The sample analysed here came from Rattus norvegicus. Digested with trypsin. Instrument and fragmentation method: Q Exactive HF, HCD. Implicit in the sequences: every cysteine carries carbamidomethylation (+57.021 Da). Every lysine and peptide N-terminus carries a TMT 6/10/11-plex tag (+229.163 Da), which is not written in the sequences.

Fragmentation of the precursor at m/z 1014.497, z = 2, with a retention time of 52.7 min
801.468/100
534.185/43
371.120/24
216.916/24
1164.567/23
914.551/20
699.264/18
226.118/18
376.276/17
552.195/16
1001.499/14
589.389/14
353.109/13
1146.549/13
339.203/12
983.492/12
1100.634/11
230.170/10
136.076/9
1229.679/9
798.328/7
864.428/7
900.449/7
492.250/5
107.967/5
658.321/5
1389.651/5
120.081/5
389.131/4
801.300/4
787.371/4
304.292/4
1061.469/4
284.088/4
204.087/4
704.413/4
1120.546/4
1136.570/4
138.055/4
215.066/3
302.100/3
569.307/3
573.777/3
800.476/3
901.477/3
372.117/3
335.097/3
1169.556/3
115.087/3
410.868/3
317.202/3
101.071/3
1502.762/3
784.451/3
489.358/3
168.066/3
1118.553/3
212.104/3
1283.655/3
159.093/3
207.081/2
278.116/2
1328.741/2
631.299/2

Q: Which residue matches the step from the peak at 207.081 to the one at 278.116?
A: The two peaks differ by 71.035; this matches alanine (A), residue mass 71.037.

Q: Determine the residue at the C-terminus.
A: Methionine, i.e. M.

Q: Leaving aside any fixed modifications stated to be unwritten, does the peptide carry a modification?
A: No reportable modification.

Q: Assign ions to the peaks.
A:
ion	m/z
imm(Q)	101.071
imm(F)	120.081
imm(Y)	136.076
y2	207.081
whole tag	230.170
y3	278.116
b1	317.202
b4	658.321
b5	787.371
y8	864.428
b6	900.449
b7-H2O	983.492
b7	1001.499
a8	1136.570
b8-H2O	1146.549
b8	1164.567
b10	1389.651
b11	1502.762

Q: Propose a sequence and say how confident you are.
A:
1. SPEDELTYPQLFTAGM - 0.99

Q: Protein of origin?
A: Mitochondrial carnitine/acylcarnitine carrier protein (Slc25a20, P97521), residues 103 to 118.